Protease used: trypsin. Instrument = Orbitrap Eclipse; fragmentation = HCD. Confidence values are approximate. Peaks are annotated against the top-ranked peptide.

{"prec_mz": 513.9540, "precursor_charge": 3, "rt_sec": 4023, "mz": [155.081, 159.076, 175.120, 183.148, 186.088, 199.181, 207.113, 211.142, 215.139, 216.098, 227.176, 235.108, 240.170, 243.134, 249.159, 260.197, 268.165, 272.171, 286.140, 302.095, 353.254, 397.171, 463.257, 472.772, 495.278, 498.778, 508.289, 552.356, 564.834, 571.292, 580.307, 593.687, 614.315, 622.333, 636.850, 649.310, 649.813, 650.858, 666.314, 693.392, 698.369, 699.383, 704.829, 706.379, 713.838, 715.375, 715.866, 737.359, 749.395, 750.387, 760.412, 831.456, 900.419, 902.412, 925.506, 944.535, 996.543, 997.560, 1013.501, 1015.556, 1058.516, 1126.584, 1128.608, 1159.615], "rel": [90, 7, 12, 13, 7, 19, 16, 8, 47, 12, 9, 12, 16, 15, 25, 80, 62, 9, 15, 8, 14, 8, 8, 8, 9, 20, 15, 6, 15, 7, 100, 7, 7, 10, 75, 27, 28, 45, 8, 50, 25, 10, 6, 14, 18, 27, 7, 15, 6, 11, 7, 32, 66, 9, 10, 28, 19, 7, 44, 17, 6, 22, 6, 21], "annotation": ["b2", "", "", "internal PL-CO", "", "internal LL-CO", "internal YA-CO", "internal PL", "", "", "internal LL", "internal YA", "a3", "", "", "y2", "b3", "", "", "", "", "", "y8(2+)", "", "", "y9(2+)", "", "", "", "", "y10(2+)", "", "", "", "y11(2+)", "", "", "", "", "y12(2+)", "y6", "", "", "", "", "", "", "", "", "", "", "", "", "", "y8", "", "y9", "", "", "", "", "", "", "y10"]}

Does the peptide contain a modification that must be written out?
No reportable modification.

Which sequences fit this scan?
GPLLYAARPPEDLK, probability 99%